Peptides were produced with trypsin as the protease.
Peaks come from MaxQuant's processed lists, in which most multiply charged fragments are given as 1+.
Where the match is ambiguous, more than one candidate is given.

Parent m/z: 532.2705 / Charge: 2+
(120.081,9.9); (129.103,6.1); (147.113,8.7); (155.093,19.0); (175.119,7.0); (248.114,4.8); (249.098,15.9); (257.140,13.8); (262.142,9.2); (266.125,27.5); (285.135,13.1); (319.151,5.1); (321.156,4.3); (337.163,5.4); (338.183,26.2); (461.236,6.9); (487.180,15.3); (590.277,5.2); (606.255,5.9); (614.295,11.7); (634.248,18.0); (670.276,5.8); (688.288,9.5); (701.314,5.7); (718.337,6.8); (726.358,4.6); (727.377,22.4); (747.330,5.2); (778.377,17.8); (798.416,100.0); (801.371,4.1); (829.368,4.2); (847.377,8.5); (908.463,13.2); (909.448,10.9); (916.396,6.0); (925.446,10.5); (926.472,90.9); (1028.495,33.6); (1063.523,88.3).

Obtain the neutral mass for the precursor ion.
M = (m/z − 1.00728) × 2 = 1062.526 Da.

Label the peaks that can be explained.
120.081: Imm-F
175.119: y1
248.114: b2-H2O
249.098: b2-NH3
266.125: b2
319.151: b3-H2O
321.156: y2-NH3
337.163: b3
338.183: y2
614.295: y4
726.358: b6
727.377: y5
798.416: y6
908.463: y7-H2O
909.448: y7-NH3
926.472: y7

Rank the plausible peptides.
- HQALFEYR (very high, 99%)

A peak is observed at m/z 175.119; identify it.
The peak at m/z 175.119 is y1: the last residue (R), charge 1+.

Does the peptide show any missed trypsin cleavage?
There are none.

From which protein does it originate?
RISC-loading complex subunit tarbp2-like isoform X1 (LOC113508570, A0A7E5X506, Trichoplusia ni), residues 49 to 56.